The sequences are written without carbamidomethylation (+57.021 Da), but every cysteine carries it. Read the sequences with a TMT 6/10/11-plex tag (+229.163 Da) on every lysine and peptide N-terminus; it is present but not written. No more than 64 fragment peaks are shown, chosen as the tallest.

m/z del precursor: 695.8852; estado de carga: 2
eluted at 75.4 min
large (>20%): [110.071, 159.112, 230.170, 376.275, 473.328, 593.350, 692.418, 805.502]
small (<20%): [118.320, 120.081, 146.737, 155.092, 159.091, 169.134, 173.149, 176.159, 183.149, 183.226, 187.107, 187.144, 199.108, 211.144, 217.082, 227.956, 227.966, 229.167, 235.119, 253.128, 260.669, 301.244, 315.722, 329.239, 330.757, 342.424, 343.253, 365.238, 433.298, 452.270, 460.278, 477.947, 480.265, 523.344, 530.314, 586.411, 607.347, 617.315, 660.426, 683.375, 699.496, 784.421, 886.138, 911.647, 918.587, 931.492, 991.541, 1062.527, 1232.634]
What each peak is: 376.275 (y1 +K), 523.344 (y2 +F), 683.375 (y3 +C), 784.421 (y4 +T), 931.492 (y5 +F), 1062.527 (y6 +M), 329.239 (b1 +V), 460.278 (b2 +M), 607.347 (b3 +F), 301.244 (a1), 120.081 (imm. F), 230.170 (tag ion)
Best hit: VMFTCFK
Confidence: very strong
Other possibilities: none
Elemental formula: C59[13C]8H105N11[15N]2O14S2 | Monoisotopic mass: 1389.7554 Da | Error: +0.3 ppm | Intensity explained: 31% | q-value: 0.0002 | Source protein: DNA topoisomerase 2 (Top2, P15348) | Protein positions: 709-715 | Observed mass: 1389.756 Da

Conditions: The sample analysed here came from Drosophila melanogaster. Protease: trypsin. Precursors were fragmented using HCD; instrument: Orbitrap Fusion.